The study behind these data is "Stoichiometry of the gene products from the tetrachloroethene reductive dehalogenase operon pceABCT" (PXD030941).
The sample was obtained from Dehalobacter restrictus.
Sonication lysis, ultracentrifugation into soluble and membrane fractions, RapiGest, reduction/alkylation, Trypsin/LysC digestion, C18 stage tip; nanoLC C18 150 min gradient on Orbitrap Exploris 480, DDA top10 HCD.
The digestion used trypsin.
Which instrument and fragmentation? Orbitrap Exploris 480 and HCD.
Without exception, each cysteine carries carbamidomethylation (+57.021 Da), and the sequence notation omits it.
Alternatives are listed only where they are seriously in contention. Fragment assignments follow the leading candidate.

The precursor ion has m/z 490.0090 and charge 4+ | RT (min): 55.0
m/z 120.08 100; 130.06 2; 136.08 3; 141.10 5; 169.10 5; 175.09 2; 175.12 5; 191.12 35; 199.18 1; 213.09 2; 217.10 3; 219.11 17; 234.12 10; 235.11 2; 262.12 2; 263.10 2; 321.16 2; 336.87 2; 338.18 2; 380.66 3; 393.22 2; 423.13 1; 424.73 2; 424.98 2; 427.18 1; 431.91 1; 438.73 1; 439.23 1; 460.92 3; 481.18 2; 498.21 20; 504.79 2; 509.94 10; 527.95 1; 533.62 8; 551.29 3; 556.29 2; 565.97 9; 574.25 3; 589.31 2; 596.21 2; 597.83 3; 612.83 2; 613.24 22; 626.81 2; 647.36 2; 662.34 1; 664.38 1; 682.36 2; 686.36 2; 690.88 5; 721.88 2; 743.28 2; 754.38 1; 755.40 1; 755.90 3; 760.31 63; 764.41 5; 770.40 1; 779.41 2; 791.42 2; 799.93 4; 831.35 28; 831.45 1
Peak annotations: 175.12 y1 +R, 504.79 y9++, 336.87 y9+++, 597.83 y11++ +GE, 647.36 y12++ +V, 431.91 y12+++, 690.88 y13++ +S, 460.92 y13+++, 764.41 y14++ +F, 509.94 y14+++, 799.93 y15++ +A, 533.62 y15+++, 565.97 y16+++ +P, 424.73 y16++++, 262.12 b2 +NF, 589.31 y11-NH3++, 682.36 y13-NH3++, 755.40 y14-H2O++, 755.90 y14-NH3++, 791.42 y15-NH3++, 234.12 a2, 141.10 internal PA-CO, 169.10 internal PA, 191.12 internal AF-CO, 217.10 internal FS-H2O, 219.11 internal AF, 235.11 internal FS, 120.08 immonium F, 424.98 y16++++ M+1
Potential peptides:
1. NFPAFSVGEVRPNRGPGR, probability 0.90
PTMs: none
Calculated mass: 1956.0078 Da
Intensity explained: 57%
Protein's organism: Dehalobacter restrictus
Residues whose order the peaks leave open: N1-F2, G8-E9, V10-G17